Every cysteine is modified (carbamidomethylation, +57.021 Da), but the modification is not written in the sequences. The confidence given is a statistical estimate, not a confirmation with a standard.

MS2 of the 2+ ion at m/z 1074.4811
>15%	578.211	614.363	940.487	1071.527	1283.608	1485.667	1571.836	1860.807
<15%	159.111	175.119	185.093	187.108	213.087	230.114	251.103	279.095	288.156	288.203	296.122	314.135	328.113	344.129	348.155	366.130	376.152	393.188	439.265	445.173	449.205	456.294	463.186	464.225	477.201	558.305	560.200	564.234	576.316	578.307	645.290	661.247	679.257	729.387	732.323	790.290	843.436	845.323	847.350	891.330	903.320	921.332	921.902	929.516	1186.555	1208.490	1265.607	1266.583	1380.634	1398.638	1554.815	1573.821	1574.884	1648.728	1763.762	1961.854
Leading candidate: SVTPDYSDPDMPGGDGTPALR
P(correct): 99%
Runners-up: -
PTMs: none | Calculated mass: 2146.9477 Da | Precursor mass error: -0.0 ppm | Intensity explained: 82% | Cleavages seen: 16 of 20 | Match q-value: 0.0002 | Taxon: Streptomyces rimosus | Precursor neutral mass: 2146.948 Da
Fragment assignments: 159.111 (a2), 175.119 (y1), 185.093 (internal-PD-CO), 187.108 (b2), 213.087 (internal-PD), 251.103 (internal-YS), 288.156 (b3), 288.203 (y2), 296.122 (internal-TPD-H2O), 314.135 (internal-TPD), 328.113 (internal-DPD), 344.129 (internal-PDM), 366.130 (internal-DYS), 376.152 (internal-PDY), 439.265 (y4-NH3), 456.294 (y4), 463.186 (internal-PDYS), 477.201 (internal-TPDY), 578.211 (internal-PDYSD), 614.363 (y6), 645.290 (b6-H2O), 729.387 (y7), 732.323 (b7-H2O), 843.436 (y9), 847.350 (b8-H2O), 921.902 (y18-H2O^2), 940.487 (y10), 1071.527 (y11), 1186.555 (y12), 1208.490 (b11), 1265.607 (y13-H2O), 1266.583 (y13-NH3), 1283.608 (y13), 1380.634 (y14-H2O), 1398.638 (y14), 1485.667 (y15), 1648.728 (y16), 1763.762 (y17), 1860.807 (y18), 1961.854 (y19)

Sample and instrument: The origin of the sample is Streptomyces rimosus subsp. rimosus. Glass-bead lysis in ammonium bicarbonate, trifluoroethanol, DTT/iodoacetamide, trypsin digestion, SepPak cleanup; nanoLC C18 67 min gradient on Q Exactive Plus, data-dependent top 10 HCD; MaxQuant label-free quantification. Recorded for this sample: material: cells. Cleaved with trypsin. Fragment peaks have been charge-reduced to 1+ wherever their charge could be determined.